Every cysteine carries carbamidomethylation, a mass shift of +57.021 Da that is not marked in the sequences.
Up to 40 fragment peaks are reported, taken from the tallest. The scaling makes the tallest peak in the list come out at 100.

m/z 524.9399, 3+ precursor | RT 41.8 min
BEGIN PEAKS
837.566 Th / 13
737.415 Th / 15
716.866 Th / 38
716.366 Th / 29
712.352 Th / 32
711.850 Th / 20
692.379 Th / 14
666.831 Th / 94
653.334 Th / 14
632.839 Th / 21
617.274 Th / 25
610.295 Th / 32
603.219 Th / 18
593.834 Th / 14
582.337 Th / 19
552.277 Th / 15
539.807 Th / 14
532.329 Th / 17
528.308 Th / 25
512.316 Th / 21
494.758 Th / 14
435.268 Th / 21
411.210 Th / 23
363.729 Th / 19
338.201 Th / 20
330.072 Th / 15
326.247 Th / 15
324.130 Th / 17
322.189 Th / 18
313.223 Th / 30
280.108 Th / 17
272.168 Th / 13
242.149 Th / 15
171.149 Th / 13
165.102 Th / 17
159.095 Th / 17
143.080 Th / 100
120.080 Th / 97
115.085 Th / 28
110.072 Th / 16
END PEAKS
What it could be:
#1 [Carbamyl]-VVLDDKDYFLFR (prob. 0.80)
Precursor neutral mass: 1571.798 Da
Peak labels:
BEGIN PEAKS
837.566 Th / 13 (none)
737.415 Th / 15 (none)
716.866 Th / 38 (none)
716.366 Th / 29 (none)
712.352 Th / 32 (none)
711.850 Th / 20 (none)
692.379 Th / 14 (none)
666.831 Th / 94 (none)
653.334 Th / 14 (none)
632.839 Th / 21 (none)
617.274 Th / 25 (none)
610.295 Th / 32 (none)
603.219 Th / 18 (none)
593.834 Th / 14 (none)
582.337 Th / 19 (y4)
552.277 Th / 15 (y8^2)
539.807 Th / 14 (none)
532.329 Th / 17 (none)
528.308 Th / 25 (none)
512.316 Th / 21 (none)
494.758 Th / 14 (y7^2)
435.268 Th / 21 (y3)
411.210 Th / 23 (none)
363.729 Th / 19 (none)
338.201 Th / 20 (none)
330.072 Th / 15 (none)
326.247 Th / 15 (none)
324.130 Th / 17 (none)
322.189 Th / 18 (y2)
313.223 Th / 30 (none)
280.108 Th / 17 (none)
272.168 Th / 13 (none)
242.149 Th / 15 (b2)
171.149 Th / 13 (none)
165.102 Th / 17 (none)
159.095 Th / 17 (none)
143.080 Th / 100 (b1)
120.080 Th / 97 (imm F)
115.085 Th / 28 (a1)
110.072 Th / 16 (none)
END PEAKS

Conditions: The sample was sourced from Homo sapiens. Sample details: strain: HepaRG; material: differentiated HepaRG cells. Enzymatic digestion was performed using trypsin. The peptides were measured on 6550 iFunnel Q-TOF LC/MS.